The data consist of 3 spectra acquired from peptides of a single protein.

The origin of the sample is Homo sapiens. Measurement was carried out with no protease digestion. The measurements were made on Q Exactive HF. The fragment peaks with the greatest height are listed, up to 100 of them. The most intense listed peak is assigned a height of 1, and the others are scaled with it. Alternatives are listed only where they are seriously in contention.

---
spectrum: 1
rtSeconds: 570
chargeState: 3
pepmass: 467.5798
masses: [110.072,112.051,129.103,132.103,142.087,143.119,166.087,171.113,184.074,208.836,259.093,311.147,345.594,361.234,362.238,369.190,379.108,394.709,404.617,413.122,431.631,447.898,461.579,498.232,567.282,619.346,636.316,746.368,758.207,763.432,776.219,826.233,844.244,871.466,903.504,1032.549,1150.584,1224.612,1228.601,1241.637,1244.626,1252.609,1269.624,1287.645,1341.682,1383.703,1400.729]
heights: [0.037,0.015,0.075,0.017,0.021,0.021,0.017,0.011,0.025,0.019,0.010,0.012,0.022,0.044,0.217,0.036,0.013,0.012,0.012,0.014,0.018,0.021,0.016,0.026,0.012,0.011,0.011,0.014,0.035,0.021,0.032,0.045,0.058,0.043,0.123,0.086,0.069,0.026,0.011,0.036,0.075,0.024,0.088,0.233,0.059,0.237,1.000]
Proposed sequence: RPDEQRHRGHL [0.99]
Peak labels: 132.103: y1 | 619.346: y5 | 903.504: y7 | 1032.549: y8 | 1244.626: y10 | 369.190: b3 | 498.232: b4 | 1269.624: b10 | 1252.609: b10-NH3 | 1241.637: a10 | 461.579: p-H2O+++ | 1400.729: p | 110.072: H immonium

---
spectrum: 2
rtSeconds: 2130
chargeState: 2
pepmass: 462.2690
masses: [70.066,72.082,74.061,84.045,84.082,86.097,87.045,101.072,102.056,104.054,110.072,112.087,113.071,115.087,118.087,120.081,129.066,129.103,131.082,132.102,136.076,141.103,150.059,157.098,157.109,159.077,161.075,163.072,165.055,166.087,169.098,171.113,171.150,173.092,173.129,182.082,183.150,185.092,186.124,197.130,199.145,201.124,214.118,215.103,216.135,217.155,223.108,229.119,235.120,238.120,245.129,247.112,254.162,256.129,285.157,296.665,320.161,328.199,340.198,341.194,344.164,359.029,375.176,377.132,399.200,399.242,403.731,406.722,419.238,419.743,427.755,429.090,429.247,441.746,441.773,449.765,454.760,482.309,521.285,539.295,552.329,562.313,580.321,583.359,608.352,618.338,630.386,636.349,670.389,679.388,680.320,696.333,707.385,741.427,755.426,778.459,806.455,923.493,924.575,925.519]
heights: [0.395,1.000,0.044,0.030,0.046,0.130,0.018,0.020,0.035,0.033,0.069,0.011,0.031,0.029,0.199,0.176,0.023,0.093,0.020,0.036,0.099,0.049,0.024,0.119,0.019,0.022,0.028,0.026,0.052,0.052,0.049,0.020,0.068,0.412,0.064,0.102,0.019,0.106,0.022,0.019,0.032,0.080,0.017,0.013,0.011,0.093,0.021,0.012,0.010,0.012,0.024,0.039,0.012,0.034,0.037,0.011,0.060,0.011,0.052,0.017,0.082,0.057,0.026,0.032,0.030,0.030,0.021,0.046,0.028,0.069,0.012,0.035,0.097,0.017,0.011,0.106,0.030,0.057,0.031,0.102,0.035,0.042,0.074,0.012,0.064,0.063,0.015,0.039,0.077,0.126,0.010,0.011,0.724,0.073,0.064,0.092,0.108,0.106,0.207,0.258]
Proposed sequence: SPRPTPAVV [0.99]
Peak labels: 118.087: y1 | 217.155: y2 | 185.092: b2 | 341.194: b3 | 539.295: b5 | 636.349: b6 | 707.385: b7 | 806.455: b8 | 403.731: b8++ | 199.145: y2-H2O | 521.285: b5-H2O | 618.338: b6-H2O | 157.098: a2 | 608.352: a6 | 679.388: a7 | 778.459: a8 | 141.103: PA-CO internal | 169.098: PA internal | 171.113: AV internal | 254.162: PR internal | 70.066: P immonium | 72.082: V immonium | 74.061: T immonium | 112.087: R-NH3 immonium

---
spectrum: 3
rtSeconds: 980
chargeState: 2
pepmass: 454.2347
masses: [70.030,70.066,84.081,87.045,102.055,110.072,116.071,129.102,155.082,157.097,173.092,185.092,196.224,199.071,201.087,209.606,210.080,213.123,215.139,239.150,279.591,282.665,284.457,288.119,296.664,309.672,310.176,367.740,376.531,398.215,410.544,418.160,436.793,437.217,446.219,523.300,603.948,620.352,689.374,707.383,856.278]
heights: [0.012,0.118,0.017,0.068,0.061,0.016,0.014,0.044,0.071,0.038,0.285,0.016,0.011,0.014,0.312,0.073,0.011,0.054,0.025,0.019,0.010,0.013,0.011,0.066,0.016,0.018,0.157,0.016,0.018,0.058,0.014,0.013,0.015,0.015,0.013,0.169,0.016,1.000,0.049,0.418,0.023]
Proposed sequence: AESPGRPPP [0.99]
Peak labels: 116.071: y1 | 213.123: y2 | 310.176: y3 | 523.300: y5 | 620.352: y6 | 707.383: y7 | 201.087: b2 | 288.119: b3 | 689.374: y7-H2O | 173.092: a2 | 155.082: PG internal | 157.097: SP-CO internal | 185.092: SP internal | 398.215: SPGR internal | 70.066: P immonium | 102.055: E immonium

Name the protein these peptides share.
Tensin-2 (TNS2, Q63HR2).

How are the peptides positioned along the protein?
RPDEQRHRGHL (148-158), AESPGRPPP (525-533), SPRPTPAVV (1306-1314).

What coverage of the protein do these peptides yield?
29 of 1409 residues; coverage 2%.